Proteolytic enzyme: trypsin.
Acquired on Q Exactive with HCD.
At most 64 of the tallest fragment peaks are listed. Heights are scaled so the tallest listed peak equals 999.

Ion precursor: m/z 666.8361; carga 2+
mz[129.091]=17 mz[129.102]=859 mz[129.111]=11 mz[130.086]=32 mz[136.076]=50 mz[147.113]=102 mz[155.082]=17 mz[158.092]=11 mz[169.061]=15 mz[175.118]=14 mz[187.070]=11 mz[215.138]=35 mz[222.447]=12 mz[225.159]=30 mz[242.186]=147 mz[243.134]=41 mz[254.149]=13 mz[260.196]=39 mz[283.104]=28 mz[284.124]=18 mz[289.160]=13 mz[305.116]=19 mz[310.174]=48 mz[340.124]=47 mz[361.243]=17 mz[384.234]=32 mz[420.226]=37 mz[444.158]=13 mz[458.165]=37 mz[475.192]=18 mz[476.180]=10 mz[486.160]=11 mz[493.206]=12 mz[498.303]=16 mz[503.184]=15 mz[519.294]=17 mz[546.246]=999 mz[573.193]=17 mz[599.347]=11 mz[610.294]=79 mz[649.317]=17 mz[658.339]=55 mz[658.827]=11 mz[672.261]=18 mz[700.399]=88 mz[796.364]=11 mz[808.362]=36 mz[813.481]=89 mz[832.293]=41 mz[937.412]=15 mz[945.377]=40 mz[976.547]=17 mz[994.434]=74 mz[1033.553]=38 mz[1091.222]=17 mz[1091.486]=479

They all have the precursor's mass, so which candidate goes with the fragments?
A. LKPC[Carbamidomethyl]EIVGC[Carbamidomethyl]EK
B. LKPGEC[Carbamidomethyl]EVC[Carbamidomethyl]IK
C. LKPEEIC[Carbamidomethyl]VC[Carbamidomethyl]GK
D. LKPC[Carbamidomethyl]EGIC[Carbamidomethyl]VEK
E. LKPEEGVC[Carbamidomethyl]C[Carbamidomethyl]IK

B (LKPGEC[Carbamidomethyl]EVC[Carbamidomethyl]IK). Count of matched b and y ions: 7 for A, 11 for B, 6 for C, 6 for D and 8 for E.

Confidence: confident
Interpreted peaks: y1-H2O 129.10, y1-NH3 130.09, y1 147.11, internal-PG 155.08, internal-GE-H2O 169.06, internal-GE 187.07, b2-NH3 225.16, b2 242.19, b5-H2O++ 254.15, y2 260.20, internal-PGE 284.12, y3 420.23, internal-PGEC[Carbamidomethyl] 444.16, y4 519.29, y9++ 546.25, internal-PGEC[Carbamidomethyl]E 573.19, y10++ 610.29, internal-PGEC[Carbamidomethyl]EV 672.26, b7-H2O 796.36, y6 808.36, y7 937.41, y8 994.43, y9 1091.49